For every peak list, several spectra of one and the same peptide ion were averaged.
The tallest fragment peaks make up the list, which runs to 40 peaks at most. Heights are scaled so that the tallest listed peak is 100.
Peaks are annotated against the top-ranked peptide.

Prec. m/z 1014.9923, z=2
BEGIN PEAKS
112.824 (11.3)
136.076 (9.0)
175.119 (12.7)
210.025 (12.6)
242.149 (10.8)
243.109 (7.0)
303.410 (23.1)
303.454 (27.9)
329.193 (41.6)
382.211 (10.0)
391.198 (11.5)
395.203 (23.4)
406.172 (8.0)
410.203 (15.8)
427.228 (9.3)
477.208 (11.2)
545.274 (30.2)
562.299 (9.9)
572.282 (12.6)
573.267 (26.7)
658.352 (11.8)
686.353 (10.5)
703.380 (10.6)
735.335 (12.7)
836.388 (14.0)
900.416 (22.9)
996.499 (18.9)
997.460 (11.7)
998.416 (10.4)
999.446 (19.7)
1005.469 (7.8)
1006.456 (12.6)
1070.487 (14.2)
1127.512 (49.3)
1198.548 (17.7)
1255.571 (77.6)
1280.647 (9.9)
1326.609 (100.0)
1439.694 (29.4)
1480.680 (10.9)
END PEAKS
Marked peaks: 136.076 Imm-Y | 175.119 y1 | 242.149 b3 | 243.109 int. GAN | 329.193 y3 | 391.198 int. NYI | 406.172 int. GANY | 410.203 b5-17 | 427.228 b5 | 572.282 y5 | 573.267 b6-17 | 686.353 b7-17 | 703.380 b7 | 735.335 y6 | 836.388 y7 | 999.446 y8 | 1070.487 y9 | 1127.512 y10 | 1198.548 y11 | 1255.571 y12 | 1326.609 y13 | 1439.694 y14
Call: LAGANYIAGAGAYTYNEPGR, high
Modifications: none; Elemental formula: C90H133N25O29; Monoisotopic mass: 2027.9701 Da; Bond coverage: 14 of 19; Protein match: Ferrienterobactin receptor (fepA, P05825); Location: 717-736; Residues the ladder does not order: L1-G3, A4-N5, N16-E17, P18-G19

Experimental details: Source organism: Escherichia coli. Precursor fragmentation: HCD.